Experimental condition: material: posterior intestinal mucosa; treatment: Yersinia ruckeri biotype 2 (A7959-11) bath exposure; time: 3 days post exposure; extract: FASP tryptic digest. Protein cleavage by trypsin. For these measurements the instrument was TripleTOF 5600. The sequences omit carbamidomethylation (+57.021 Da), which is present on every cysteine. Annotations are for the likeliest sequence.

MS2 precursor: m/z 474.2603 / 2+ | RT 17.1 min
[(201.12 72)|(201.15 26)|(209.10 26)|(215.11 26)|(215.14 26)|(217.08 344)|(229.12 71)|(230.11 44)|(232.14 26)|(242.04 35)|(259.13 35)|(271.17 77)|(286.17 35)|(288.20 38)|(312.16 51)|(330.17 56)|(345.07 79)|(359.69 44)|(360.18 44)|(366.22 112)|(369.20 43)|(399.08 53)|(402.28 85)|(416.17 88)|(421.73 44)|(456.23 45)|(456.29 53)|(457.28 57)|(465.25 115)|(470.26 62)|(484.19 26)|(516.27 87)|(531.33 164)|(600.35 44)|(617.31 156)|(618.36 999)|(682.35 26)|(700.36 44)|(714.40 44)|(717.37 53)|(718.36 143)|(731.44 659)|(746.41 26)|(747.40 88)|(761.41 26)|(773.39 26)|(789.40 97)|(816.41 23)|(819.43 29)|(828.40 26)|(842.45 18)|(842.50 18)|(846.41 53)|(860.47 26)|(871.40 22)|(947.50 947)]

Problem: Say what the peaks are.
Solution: 402.28: y3+; 531.33: y4+; 618.36: y5+; 731.44: y6+; 366.22: y6++; 860.47: y7+; 217.08: b2+; 330.17: b3+; 773.39: b7+; 600.35: y5-H2O+; 312.16: b3-H2O+; 465.25: precursor-H2O++

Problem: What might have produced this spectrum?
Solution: SEISEVKR
Confidence: confident

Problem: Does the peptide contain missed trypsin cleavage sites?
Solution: 1 in total, after K7.

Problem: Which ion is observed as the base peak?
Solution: mz=618.36; ion=y5+; description=the last 5 residues (SEVKR), charge 1+